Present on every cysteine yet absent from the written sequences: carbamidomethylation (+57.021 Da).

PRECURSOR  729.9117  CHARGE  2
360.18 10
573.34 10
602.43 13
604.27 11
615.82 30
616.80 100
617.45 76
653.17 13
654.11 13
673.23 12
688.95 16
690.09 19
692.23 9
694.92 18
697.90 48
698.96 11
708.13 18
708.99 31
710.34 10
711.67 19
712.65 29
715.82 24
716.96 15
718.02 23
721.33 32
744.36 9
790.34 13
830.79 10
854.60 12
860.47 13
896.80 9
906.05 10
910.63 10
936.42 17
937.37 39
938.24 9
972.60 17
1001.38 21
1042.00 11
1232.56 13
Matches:
* LLPYVEAALEGGAR 90%
PTMs: none
Error: +14.4 ppm
Explained intensity: 25%
Bond coverage: 5 of 13
Neutral mass: 1457.809 Da
Order taken from the database: P3-Y4, V5-E6, L9-E10, G11-R14
Peak annotations: 360.18 = y(4); 602.43 = y(6); 744.36 = y(8); 972.60 = y(10); 1232.56 = y(12); 616.80 = y(12)++; 673.23 = y(7) or y(13)++; 721.33 = precursor-H2O++

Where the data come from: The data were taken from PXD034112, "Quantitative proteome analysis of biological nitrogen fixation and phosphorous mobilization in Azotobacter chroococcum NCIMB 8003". Cells washed in phosphate buffer, sonicated, proteins precipitated with 2D Clean-Up kit, resuspended in urea buffer; label-free LC-MS/MS on Orbitrap Fusion. Protease used: trypsin. The fragmentation method was CID, and the measurements were made on Orbitrap Fusion. Fragments were measured at unit resolution, so match them within 0.5 m/z.